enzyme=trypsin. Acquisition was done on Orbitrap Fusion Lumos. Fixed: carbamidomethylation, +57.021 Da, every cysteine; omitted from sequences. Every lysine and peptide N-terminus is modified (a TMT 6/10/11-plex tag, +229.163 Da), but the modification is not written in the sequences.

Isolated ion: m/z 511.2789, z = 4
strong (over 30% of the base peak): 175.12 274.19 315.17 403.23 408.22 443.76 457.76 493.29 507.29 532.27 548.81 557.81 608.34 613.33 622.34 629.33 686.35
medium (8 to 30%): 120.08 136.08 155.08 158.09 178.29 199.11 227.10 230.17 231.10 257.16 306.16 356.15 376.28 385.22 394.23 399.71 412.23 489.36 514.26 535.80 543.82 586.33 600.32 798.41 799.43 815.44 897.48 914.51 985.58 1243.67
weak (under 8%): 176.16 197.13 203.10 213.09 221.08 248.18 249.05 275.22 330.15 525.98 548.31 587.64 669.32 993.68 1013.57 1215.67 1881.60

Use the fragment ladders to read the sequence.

With m/z 511.2789 and charge 4+, the precursor has a neutral mass of 2041.086 Da.

y-ion ladder, read starting at the C-terminus, from H2O plus a proton (19.018):
y1 175.12: +156.10 = R
y2 274.19: +99.07 = V
y3 403.23: +129.04 = E
y4 532.27: +129.04 = E
y5 629.33: +97.06 = P
y6 686.35: +57.02 = G
y7 799.43: +113.08 = L/I
Mass difference, last y ion to MH+: 1242.66 = residues not identified by this step

b series read N-terminus first; origin at a proton (1.007):
b(n) 815.44: +814.43 = residues not identified by this step
b(n) 914.51: +99.07 = V
b(n) 1013.57: +99.06 = V
b(n) 1243.67: +230.10 = perhaps E + T, or M + V (order unknown)

From these steps alone: [814.43 Da]VV[230.10 Da]LGPEEVR. I and L are not distinguished.

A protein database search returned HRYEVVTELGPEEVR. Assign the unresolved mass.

[TMT6plex]-HRYE weighs 814.429, for the gap of 814.43.
TE weighs 230.090, for the gap of 230.10.
The whole peptide comes to 2041.080 Da, against 2041.086 measured.

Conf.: 99%
Ions assigned: 136.08 Y immonium, 155.08 int. GP, 158.09 y1-NH3+, 175.12 y1+, 199.11 int. PE-CO, 203.10 int. TE-CO, 213.09 int. TE-H2O, 227.10 int. PE, 230.17 whole tag, 231.10 int. TE, 257.16 y2-NH3+, 274.19 y2+, 306.16 y5-H2O++, 315.17 y5++, 356.15 int. PEE, 385.22 y3-H2O+, 399.71 b4-NH3++, 403.23 y3+, 408.22 b4++, 457.76 b5++, 507.29 b6++, 514.26 y4-H2O+, 532.27 y4+, 548.81 b7-H2O++, 557.81 b7++, 613.33 b8-H2O++, 622.34 b8++, 629.33 y5+, 669.32 y6-NH3+, 686.35 y6+, 798.41 b4-NH3+, 799.43 y7+, 815.44 b4+, 897.48 b5-NH3+, 914.51 b5+, 985.58 a6+, 1013.57 b6+, 1215.67 a8+, 1243.67 b8+